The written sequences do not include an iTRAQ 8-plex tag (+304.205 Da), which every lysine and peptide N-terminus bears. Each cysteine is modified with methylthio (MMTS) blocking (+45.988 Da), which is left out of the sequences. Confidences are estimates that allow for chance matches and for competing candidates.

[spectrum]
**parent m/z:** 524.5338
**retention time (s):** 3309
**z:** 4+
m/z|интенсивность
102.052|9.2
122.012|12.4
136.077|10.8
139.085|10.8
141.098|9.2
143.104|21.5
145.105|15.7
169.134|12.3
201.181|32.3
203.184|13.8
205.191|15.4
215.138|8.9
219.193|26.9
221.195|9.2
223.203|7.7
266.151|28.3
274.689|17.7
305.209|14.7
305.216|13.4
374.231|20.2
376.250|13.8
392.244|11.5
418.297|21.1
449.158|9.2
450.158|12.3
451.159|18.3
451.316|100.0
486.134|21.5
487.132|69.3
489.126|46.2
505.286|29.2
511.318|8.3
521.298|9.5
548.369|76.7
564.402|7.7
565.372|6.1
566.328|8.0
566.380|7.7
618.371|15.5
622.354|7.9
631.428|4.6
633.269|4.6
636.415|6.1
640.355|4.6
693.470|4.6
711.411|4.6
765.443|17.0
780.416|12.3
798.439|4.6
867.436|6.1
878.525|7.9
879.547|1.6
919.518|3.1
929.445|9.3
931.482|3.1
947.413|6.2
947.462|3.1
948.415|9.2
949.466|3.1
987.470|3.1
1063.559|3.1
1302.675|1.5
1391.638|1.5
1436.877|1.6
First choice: SFTASCPVSAFVPK
Probability correct: 99%
Formula: C81[13C]14H151N21[15N]2O25S2 | Matched intensity: 30% | Bond coverage: 7 of 13 | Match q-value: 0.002 | Taxon: Homo sapiens | Neutral mass: 2094.106 Da | Residues whose order the peaks leave open: F2-T3, P7-V12
Peak identities:
- 451.316: y1
- 548.369: y2
- 274.689: y2^2
- 305.209: intact tag
- 780.416: b5-H2O
- 392.244: b1
- 521.298: b2-H2O
- 511.318: a2
- 622.354: b3-H2O
- 947.413: b6
- 640.355: b3
- 711.411: b4
- 798.439: b5

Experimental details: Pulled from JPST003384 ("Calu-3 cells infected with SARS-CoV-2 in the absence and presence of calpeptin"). Origin (species): Homo sapiens. Digested with trypsin. Acquisition instrument: TripleTOF 5600.